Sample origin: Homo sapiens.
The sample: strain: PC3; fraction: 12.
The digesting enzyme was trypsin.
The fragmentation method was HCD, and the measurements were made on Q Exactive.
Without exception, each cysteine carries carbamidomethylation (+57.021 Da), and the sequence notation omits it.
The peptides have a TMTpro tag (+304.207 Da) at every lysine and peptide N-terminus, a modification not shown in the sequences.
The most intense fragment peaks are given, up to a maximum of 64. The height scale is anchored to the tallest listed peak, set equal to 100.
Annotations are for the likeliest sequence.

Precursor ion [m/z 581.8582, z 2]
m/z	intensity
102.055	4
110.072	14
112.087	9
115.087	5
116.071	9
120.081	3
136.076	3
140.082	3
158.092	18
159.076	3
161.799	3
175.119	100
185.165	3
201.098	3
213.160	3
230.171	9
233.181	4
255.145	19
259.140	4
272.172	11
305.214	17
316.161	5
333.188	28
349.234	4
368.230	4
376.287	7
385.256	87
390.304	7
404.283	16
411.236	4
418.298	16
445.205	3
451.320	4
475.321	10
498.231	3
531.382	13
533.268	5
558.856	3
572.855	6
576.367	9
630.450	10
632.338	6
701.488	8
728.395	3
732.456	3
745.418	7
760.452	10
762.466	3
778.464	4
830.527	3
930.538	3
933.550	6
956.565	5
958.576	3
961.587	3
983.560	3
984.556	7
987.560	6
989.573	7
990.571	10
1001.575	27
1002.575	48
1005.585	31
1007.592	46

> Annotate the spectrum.
ion	m/z
y1	175.119
y3	333.188
y5	533.268
y6	632.338
y7	745.418
b1	418.298
b2	531.382
b3	630.450
b4	701.488
b5	830.527
y1-NH3	158.092
y2-NH3	259.140
y3-NH3	316.161
y4-NH3	445.205
y7-NH3	728.395
a1	390.304
prec-H2O++	572.855
imm(E)	102.055
imm(R-NH3)	112.087
whole tag	305.214

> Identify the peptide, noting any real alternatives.
ILVAEGTR, probability 0.99

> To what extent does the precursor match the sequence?
The theoretical m/z is 581.8594, which gives an error of -2.0 ppm.

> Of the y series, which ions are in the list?
y1, y3, y5, y6 and y7.

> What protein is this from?
Dihydrolipoyllysine-residue acetyltransferase component of pyruvate dehydrogenase complex, mitochondrial (DLAT, P10515), residues 148 to 155.

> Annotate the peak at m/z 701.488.
You are looking at b4 at m/z 701.488, which corresponds to the first 4 residues (ILVA), charge 1+.